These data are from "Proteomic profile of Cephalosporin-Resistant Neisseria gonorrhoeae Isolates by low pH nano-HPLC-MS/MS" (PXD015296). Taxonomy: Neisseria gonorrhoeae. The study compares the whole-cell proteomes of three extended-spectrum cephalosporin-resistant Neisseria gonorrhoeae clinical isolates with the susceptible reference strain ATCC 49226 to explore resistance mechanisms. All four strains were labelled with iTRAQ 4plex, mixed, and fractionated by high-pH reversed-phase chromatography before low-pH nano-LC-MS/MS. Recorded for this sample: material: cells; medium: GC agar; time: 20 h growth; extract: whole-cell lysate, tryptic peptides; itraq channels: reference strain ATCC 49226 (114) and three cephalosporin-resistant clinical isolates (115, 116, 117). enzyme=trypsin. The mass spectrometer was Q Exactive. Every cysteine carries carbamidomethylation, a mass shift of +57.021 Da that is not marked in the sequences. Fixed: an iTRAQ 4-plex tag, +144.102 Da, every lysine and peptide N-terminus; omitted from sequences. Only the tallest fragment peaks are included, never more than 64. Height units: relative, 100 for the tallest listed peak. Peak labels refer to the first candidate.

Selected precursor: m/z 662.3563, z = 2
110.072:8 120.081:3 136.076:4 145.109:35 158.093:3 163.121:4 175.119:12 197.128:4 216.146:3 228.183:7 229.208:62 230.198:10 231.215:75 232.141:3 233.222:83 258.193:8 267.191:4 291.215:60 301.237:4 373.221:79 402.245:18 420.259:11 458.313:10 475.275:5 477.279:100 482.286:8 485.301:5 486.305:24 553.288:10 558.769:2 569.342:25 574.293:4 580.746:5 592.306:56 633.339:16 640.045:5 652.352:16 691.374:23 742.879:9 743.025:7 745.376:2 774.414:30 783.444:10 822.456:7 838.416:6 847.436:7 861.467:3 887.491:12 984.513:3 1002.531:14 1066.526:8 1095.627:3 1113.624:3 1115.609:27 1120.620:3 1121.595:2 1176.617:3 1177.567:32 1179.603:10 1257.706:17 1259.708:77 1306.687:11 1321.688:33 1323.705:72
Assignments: y1 291.22, y2 420.26, y3 477.28, y4 592.31, y5 691.37, y6 838.42, y8 1066.53, b1 258.19, b2 373.22, b3 486.31, b4 633.34, b6 847.44, y2-H2O 402.25, y4-H2O 574.29, y6-CH4SO 774.41, y7-CH4SO 887.49, b4-CH4SO 569.34, a1 230.20, a3 458.31, p 1323.71, whole tag 145.11
Candidate peptides:
* LDIM(ox)VN(deam)GEK - almost certain
PTMs: oxidation on M4 and deamidation on N6; Calculated monoisotopic mass: 1322.6995 Da; Bonds covered: 8 of 8; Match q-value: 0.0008; Neutral mass: 1322.698 Da